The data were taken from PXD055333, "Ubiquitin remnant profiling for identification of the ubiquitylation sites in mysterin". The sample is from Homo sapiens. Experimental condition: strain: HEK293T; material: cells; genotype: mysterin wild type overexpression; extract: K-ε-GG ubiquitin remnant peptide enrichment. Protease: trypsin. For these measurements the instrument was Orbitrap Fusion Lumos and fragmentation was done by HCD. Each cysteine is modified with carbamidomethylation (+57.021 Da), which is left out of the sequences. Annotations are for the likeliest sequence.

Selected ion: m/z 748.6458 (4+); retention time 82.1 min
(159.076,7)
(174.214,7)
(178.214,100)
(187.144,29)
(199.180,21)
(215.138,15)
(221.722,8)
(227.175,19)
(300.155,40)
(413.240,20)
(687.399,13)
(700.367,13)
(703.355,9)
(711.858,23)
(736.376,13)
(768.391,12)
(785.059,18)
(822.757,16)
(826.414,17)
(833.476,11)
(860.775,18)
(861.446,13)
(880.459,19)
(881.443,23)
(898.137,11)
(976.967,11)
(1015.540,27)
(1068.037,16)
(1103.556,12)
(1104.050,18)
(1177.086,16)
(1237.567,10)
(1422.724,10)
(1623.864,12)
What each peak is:
880.459: y7
1422.724: y12
711.858: y12++
768.391: y13++ +L
1068.037: y17++
1103.556: y18++ +A
1177.086: y19++ +F
785.059: y19+++
822.757: y20+++ +I
898.137: y22+++ +IL
300.155: b3 +DAI
413.240: b4 +I
703.355: y12-NH3++
881.443: y15-NH3++
159.076: a2
199.180: int II-CO
227.175: int II
1104.050: y18++ isotope
Assignment: DAIILIFANK[GG]QDLPDAMKPHEIQEK - fairly confident, 90%
Monoisotopic mass: 2990.5535 Da
Mass error: +0.2 ppm
Bonds covered: 9 of 24
From protein: ADP-ribosylation factor 6 (ARF6, P62330)
Location: 114-138
Organism: Homo sapiens
Precursor neutral mass: 2990.554 Da
Stretches of unproven order: D1-I3, N9-D12, P14-K18, P19-K25